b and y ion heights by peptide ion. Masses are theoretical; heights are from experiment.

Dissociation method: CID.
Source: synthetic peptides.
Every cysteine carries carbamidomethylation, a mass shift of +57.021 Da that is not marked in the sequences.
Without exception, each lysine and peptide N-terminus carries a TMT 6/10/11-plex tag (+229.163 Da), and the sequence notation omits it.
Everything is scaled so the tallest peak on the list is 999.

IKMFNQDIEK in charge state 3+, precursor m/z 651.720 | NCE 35
1. 343.254 40 "b1"
2. 350.760 50 "b2++"
3. 376.276 140 "y1"
4. 416.280 90 "b3++"
5. 488.269 10 "y6++"
6. 489.814 150 "b4++"
7. 505.318 210 "y2"
8. 546.836 220 "b5++"
9. 610.865 230 "b6++"
10. 618.402 420 "y3"
11. 668.378 999 "b7++"
12. 700.512 20 "b2"
13. 724.920 140 "b8++"
14. 733.429 160 "y4"
15. 789.442 160 "b9++"
16. 805.952 170 "y9++"
17. 831.553 20 "b3"
18. 861.488 40 "y5"
19. 975.531 60 "y6"
20. 978.621 20 "b4"
21. 1092.664 20 "b5"
22. 1122.599 30 "y7"
23. 1253.640 20 "y8"
24. 1335.750 10 "b7"

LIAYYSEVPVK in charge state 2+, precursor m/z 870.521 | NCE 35
1. 343.254 180 "b1"
2. 376.276 250 "y1"
3. 456.338 220 "b2"
4. 475.344 20 "y2"
5. 527.375 260 "b3"
6. 572.397 999 "y3"
7. 671.465 230 "y4"
8. 690.439 290 "b4"
9. 800.508 90 "y5"
10. 853.502 210 "b5"
11. 887.540 200 "y6"
12. 940.534 110 "b6"
13. 1050.603 220 "y7"
14. 1069.577 360 "b7"
15. 1168.645 629 "b8"
16. 1213.667 190 "y8"
17. 1284.704 230 "y9"
18. 1364.766 70 "b10"
19. 1397.788 120 "y10"

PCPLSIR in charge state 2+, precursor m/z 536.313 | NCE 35
1. 175.119 480 "y1"
2. 288.203 90 "y2"
3. 327.223 50 "b1"
4. 373.205 20 "y6++"
5. 375.235 100 "y3"
6. 487.254 659 "b2"
7. 488.319 180 "y4"
8. 584.306 120 "b3"
9. 585.372 470 "y5"
10. 697.390 769 "b4"
11. 745.403 170 "y6"
12. 784.422 999 "b5"
13. 897.507 929 "b6"

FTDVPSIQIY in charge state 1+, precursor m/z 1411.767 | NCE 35
1. 478.286 40 "b2"
2. 593.313 999 "b3"
3. 692.382 809 "b4"
4. 720.393 80 "y6"
5. 789.434 50 "b5"
6. 819.461 40 "y7"
7. 876.466 190 "b6"
8. 989.551 380 "b7"
9. 1117.609 679 "b8"
10. 1230.693 739 "b9"

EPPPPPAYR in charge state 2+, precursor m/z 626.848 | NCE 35
1. 302.166 20 "y5++"
2. 350.692 60 "y6++"
3. 359.213 639 "b1"
4. 399.219 60 "y7++"
5. 447.745 170 "y8++"
6. 456.266 60 "b2"
7. 506.272 20 "y4"
8. 553.318 10 "b3"
9. 603.325 30 "y5"
10. 650.371 10 "b4"
11. 700.378 80 "y6"
12. 797.430 60 "y7"
13. 894.483 999 "y8"
14. 915.514 20 "b7"
15. 1078.577 30 "b8"

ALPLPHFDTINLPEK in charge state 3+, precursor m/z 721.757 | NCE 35
1. 301.207 20 "b1"
2. 376.276 70 "y1"
3. 414.291 40 "b2"
4. 415.253 30 "y5++"
5. 429.774 100 "b6++"
6. 503.308 40 "b7++"
7. 505.318 30 "y2"
8. 560.821 110 "b8++"
9. 602.371 999 "y3"
10. 611.345 90 "b9++"
11. 624.428 200 "b4"
12. 653.366 30 "y9++"
13. 667.887 80 "b10++"
14. 715.455 30 "y4"
15. 724.909 230 "b11++"
16. 770.422 20 "y11++"
17. 781.451 500 "b12++"
18. 829.498 200 "y5"
19. 858.540 60 "b6"
20. 875.490 10 "y13++"
21. 894.498 20 "b14++"
22. 942.582 40 "y6"
23. 1005.608 10 "b7"
24. 1043.630 30 "y7"
25. 1158.657 30 "y8"
26. 1305.725 10 "y9"

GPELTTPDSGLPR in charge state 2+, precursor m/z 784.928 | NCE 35
1. 272.172 20 "y2"
2. 287.192 50 "b1"
3. 442.277 20 "y4"
4. 513.287 140 "b3"
5. 529.309 999 "y5"
6. 626.371 100 "b4"
7. 644.336 10 "y6"
8. 727.419 80 "b5"
9. 741.389 80 "y7"
10. 828.466 140 "b6"
11. 842.437 50 "y8"
12. 943.484 100 "y9"
13. 1040.546 839 "b8"
14. 1056.568 130 "y10"
15. 1127.578 10 "b9"
16. 1184.600 40 "b10"
17. 1185.611 30 "y11"
18. 1282.664 90 "y12"
19. 1297.684 80 "b11"
20. 1394.736 10 "b12"